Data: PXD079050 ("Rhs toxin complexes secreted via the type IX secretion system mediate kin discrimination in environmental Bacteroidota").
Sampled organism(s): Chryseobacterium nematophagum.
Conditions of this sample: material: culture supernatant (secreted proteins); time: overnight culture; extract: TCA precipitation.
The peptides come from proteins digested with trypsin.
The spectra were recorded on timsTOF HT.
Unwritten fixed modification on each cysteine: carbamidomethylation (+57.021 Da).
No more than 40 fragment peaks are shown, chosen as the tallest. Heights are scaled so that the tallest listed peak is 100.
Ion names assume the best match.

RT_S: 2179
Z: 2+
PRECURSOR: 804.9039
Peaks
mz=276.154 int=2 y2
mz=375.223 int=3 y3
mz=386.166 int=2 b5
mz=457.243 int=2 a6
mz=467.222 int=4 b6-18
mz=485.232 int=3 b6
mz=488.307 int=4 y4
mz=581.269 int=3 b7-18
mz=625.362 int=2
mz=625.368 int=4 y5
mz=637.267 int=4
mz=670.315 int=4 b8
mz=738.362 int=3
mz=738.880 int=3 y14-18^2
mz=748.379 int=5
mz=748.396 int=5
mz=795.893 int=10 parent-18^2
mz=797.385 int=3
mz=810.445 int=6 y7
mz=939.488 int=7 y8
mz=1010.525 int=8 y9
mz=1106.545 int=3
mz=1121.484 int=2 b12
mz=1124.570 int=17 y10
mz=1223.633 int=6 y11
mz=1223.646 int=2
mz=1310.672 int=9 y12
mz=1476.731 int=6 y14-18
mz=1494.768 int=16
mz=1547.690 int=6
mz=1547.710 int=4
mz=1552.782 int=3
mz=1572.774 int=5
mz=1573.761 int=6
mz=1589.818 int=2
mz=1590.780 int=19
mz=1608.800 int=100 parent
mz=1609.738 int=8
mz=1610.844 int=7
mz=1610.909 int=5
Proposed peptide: GGPSSVNAENAHLVEK, near certain, 99%
Mods: none | Formula: C67H109N21O25 | Calculated monoisotopic mass: 1607.7903 Da | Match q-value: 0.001 | Taxon: Chryseobacterium nematophagum | Measured neutral mass: 1607.793 Da | Order not fixed by the main ion series: G1-S4, N10-A11, E15-K16